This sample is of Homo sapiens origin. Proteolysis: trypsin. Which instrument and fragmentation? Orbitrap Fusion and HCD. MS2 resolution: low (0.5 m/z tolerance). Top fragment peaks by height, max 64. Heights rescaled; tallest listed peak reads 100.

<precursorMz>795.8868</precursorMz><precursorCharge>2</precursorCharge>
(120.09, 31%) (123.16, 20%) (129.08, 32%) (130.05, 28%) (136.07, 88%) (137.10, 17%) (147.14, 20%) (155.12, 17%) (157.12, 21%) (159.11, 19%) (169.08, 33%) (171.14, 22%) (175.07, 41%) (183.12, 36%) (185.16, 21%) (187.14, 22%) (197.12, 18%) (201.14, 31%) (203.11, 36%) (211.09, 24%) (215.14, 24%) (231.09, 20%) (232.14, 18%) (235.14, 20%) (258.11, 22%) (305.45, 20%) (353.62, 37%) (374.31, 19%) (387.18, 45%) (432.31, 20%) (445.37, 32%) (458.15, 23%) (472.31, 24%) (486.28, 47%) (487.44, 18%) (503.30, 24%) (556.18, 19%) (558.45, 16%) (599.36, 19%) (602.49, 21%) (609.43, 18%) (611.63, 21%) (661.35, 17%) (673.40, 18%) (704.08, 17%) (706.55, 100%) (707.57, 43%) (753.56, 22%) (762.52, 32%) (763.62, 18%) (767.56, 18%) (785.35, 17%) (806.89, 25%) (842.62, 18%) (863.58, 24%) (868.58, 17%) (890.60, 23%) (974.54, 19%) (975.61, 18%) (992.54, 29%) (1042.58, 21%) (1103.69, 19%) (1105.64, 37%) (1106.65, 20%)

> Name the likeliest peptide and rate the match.
[Gln->pyro-Glu]-QM[Oxidation]QVLETC[Carbamidomethyl]VATVGR
Certainty: very high

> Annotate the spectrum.
mz,ion
175.07,y1
432.31,y4
503.30,y5
602.49,y6
762.52,y7
863.58,y8
992.54,y9
1105.64,y10
387.18,b3
486.28,b4
599.36,b5
215.14,y2-NH3
974.54,y9-H2O
231.09,a2
487.44,b4 13C
763.62,y7 13C
1106.65,y10 13C

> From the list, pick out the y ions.
y1, y4, y5, y6, y7, y8, y9 and y10.

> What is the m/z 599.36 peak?
The ion b5 gives the peak at m/z 599.36; it corresponds to the first 5 residues (QMQVL), charge 1+.